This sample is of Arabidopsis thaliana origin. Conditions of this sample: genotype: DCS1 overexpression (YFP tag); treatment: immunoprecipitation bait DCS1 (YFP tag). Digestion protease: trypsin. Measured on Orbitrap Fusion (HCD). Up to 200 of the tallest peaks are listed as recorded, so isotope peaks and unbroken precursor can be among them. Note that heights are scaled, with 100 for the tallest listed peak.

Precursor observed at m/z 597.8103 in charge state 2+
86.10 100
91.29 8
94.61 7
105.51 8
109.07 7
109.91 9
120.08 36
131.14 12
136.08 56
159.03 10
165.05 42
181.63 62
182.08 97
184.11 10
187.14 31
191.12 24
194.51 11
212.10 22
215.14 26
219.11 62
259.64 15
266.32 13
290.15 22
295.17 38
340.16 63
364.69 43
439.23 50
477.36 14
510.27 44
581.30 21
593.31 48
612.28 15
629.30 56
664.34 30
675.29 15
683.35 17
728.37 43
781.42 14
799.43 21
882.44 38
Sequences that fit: {"FAAPNQVATIY": "99%"}
Chemical formula: C56H83N13O16
Error: -1.7 ppm
Share of listed intensity explained: 66%
Cleavages seen: 6 of 10
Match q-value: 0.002
Precursor neutral mass: 1193.606 Da
Peptide ends: one end was not made by the enzyme
Order taken from the database: F1-A2, P4-Q6, A8-T9
Marked peaks:
86.10: L/I immonium
182.08: y1
340.16: int. PNQ
219.11: b2
136.08: Y immonium
629.30: b6
439.23: int. PNQV
510.27: int. PNQVA
728.37: b7
295.17: y2
882.44: b9-H2O
120.08: F immonium
187.14: int. TI-CO
215.14: int. TI
191.12: a2
290.15: b3
212.10: int. PN
612.28: b6-NH3
184.11: int. PN-CO